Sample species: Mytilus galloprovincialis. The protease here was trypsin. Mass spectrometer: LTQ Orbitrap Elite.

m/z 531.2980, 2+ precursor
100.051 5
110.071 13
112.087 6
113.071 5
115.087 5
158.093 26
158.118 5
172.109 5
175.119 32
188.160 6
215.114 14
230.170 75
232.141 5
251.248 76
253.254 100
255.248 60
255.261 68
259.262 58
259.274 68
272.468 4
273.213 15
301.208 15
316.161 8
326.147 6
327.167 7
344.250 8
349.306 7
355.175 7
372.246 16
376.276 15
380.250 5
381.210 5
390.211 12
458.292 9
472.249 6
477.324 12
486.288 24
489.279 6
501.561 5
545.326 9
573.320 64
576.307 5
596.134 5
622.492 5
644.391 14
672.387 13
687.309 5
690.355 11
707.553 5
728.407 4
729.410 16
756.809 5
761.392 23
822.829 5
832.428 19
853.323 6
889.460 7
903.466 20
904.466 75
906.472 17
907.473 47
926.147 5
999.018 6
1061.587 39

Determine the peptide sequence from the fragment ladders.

The precursor at m/z 531.2980 with charge 2+ has a neutral mass of 1060.581 Da.

Series: y; read from: C-terminus; start: water plus a proton (19.018):
y1 175.119: +156.101 = R
y2 232.141: +57.022 = G
y4 390.211: +158.070 = a gap that fits A + S, or G + T (order open)
y5 489.279: +99.068 = V
y6 576.307: +87.028 = S
y7 690.355: +114.048 = N
y8 761.392: +71.037 = A
Last y -> MH+ (whole peptide): 300.20 = A with the terminal +229.16

Starting from a proton (1.007), the b series reads from the N-terminus:
b1 301.208: +300.201 = A with the terminal +229.16
b2 372.246: +71.038 = A
b3 486.288: +114.042 = N
b4 573.320: +87.032 = S
b5 672.387: +99.067 = V
b6 729.410: +57.023 = G
Between the last b ion and the whole peptide (MH+ - H2O): 314.17 = a gap (residues unknown)

Between the cleavages of b 729.410 and y 232.141, by the precursor mass: 101.05 = T

The sequence assigned to this spectrum is (tmt)-AANSVGTGR, and its computed mass is 1060.583 Da.

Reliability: 99%
Matched peaks: [(112.087, "Imm-R-NH3"), (158.093, "y1-NH3"), (175.119, "y1"), (215.114, "y2-NH3"), (230.170, "intact tag"), (232.141, "y2"), (273.213, "a1"), (301.208, "b1"), (316.161, "y3-NH3"), (344.250, "a2"), (372.246, "b2"), (390.211, "y4"), (458.292, "a3"), (472.249, "y5-NH3"), (486.288, "b3"), (489.279, "y5"), (545.326, "a4"), (573.320, "b4"), (576.307, "y6"), (644.391, "a5"), (672.387, "b5"), (690.355, "y7"), (729.410, "b6"), (761.392, "y8"), (1061.587, "precursor")]